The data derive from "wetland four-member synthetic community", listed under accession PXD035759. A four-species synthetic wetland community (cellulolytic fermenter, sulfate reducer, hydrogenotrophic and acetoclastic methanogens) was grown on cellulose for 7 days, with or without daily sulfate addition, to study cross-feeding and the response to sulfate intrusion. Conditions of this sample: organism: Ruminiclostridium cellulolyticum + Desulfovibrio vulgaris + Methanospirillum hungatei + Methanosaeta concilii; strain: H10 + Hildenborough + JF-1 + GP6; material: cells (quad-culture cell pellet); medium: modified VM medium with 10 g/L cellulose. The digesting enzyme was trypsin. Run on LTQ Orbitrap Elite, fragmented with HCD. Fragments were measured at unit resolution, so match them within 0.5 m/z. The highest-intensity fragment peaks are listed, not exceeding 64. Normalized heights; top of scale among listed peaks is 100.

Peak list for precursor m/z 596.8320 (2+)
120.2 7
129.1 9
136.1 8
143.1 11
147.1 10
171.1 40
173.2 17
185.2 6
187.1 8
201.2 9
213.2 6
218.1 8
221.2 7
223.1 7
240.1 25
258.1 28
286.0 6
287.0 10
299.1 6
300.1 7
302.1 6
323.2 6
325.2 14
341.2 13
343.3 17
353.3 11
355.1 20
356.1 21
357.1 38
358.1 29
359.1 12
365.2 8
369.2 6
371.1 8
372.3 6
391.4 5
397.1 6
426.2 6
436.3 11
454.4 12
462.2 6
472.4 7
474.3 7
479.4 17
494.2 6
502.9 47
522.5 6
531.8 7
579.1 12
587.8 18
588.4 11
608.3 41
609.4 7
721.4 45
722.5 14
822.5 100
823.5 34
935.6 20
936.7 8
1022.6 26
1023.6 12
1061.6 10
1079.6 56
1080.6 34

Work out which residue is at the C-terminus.
That is lysine (K).

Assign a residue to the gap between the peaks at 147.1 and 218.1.
Between the peaks lies a gap of 71.0, matching alanine (A), for which the residue mass is 71.0.

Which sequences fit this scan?
1. IGSLTIENFAK, probability 0.99

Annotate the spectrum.
120.2 imm. F, 129.1 y1-H2O, 143.1 a2, 147.1 y1, 171.1 b2, 201.2 y2-NH3, 218.1 y2, 240.1 b3-H2O, 258.1 b3, 343.3 a4, 353.3 b4-H2O, 365.2 y3, 371.1 b4, 454.4 b5-H2O, 462.2 y4-NH3, 472.4 b5, 479.4 y4, 502.9 y9-H2O²⁺, 587.8 precursor-H2O²⁺, 608.3 y5, 609.4 y5 13C, 721.4 y6, 722.5 y6 13C, 822.5 y7, 823.5 y7 13C, 935.6 y8, 936.7 y8 13C, 1022.6 y9, 1023.6 y9 13C, 1061.6 y10-H2O, 1079.6 y10, 1080.6 y10 13C